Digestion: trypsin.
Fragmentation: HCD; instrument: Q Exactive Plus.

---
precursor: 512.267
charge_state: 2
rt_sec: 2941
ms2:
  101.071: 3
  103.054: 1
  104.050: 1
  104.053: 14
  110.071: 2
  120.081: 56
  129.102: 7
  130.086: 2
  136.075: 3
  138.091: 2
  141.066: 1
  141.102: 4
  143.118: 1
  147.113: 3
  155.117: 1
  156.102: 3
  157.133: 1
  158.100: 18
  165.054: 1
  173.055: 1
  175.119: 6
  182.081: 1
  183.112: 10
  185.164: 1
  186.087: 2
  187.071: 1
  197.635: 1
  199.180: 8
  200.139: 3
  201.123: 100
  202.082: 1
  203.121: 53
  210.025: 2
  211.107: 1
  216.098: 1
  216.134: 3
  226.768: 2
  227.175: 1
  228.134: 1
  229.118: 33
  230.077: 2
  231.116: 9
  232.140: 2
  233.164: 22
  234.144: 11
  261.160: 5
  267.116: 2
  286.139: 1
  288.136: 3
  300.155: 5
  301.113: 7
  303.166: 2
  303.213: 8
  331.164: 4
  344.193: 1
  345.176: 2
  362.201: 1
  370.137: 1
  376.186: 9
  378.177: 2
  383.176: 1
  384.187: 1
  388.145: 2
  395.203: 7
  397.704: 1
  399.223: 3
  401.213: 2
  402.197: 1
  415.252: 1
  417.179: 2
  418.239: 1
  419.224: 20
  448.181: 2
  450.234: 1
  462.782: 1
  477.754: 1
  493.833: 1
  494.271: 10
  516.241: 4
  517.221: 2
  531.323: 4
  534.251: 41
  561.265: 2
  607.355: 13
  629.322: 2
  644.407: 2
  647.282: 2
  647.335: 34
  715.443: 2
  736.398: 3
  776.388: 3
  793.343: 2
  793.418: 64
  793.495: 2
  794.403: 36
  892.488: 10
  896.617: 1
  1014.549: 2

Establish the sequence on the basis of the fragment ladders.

The precursor sits at m/z 512.267 with charge 2+, so the neutral mass is 1022.519 Da.

Beginning at water plus a proton (19.018), read the y ions from the C-terminus:
y1 175.119: +156.101 = R
y2 232.140: +57.021 = G
y3 395.203: +163.063 = Y
y4 494.271: +99.068 = V
y5 607.355: +113.084 = L/I
y6 736.398: +129.043 = E
y7 793.418: +57.020 = G
y8 892.488: +99.070 = V
The gap from the last y ion to the whole peptide (MH+) is 131.04, which corresponds to M

b series from the N-terminal end, starting value H+ (1.007):
b2 231.116: +230.109 = a gap that may be E + T, or M + V (this step gives no order)
b3 288.136: +57.020 = G
b4 417.179: +129.043 = E

With a calculated mass of 1022.522 Da, MVGELVYGR is the matched peptide. These steps cannot tell L from I.

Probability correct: 0.99
Annotated peaks:
104.053  imm M
136.075  imm Y
175.119  y1
203.121  a2
231.116  b2
232.140  y2
286.139  internal VGE
288.136  b3
300.155  internal GEL
378.177  y3-NH3
395.203  y3
399.223  internal VGEL
417.179  b4
494.271  y4
607.355  y5
736.398  y6
776.388  y7-NH3
793.418  y7
892.488  y8
Probably mixed in: DLFIDGQSK, 2+, precursor 511.76. Ions: y1 147.113, b2 229.118, y2 234.144, y3 362.201, b3 376.186, y4 419.224, y5 534.251, y6 647.335, y7 794.403